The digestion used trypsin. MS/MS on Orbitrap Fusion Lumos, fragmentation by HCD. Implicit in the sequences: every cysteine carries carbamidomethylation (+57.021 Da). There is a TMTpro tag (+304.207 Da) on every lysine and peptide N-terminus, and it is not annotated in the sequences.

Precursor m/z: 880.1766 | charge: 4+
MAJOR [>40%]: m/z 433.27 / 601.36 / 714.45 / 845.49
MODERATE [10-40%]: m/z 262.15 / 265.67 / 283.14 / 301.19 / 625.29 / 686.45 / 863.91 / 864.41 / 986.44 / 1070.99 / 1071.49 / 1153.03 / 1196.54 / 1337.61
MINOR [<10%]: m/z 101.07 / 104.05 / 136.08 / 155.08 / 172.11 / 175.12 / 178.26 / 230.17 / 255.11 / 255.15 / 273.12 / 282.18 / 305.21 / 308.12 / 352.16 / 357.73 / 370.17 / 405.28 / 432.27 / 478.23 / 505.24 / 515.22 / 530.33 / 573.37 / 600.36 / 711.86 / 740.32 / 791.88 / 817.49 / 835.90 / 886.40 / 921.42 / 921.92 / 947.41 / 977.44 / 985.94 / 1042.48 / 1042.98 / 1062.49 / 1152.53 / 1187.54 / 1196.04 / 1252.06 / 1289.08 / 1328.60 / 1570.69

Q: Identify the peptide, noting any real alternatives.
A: QPAIMPGQSYGLEDGSCSYKDFSESR
ID confidence: 0.99
Runners-up: none close

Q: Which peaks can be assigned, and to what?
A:
- 433.27: b1
- 714.45: b4
- 601.36: b3
- 845.49: b5
- 283.14: PGQ internal
- 625.29: y5
- 1071.49: y16++ iso1
- 864.41: y12++ iso1
- 863.91: y12++
- 262.15: y2
- 986.44: y14++ iso1
- 686.45: a4
- 1070.99: y16++
- 1196.54: y18++ iso1
- 1153.03: y17++ iso1
- 104.05: imm. M
- 921.92: y13++ iso1
- 370.17: PGQS internal
- 573.37: a3
- 405.28: a1
- 921.42: y13++
- 985.94: y14++
- 478.23: y4
- 740.32: y6
- 1042.98: y15++ iso1
- 155.08: PG internal
- 136.08: imm. Y
- 305.21: intact tag
- 101.07: imm. Q
- 175.12: y1
- 1152.53: y17++
- 817.49: a5
- 1196.04: y18++
- 977.44: y14-NH3++
- 530.33: b2
- 1062.49: y16-NH3++
- 791.88: y10++
- 1328.60: y21-NH3++
- 711.86: y9++
- 1042.48: y15++
- 1187.54: y18-NH3++
- 308.12: SYG internal
- 255.11: GQS-H2O internal
- 273.12: GQS internal
- 282.18: PAI internal

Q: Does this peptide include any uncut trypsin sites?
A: 1: after K20.

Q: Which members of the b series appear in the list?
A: b1, b2, b3, b4 and b5.

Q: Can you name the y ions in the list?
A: y1, y2, y4, y5, y6, y9, y10, y12, y13, y14, y15, y16, y17 and y18.

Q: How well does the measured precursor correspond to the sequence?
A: A theoretical m/z of 880.1769 puts the error at -0.4 ppm.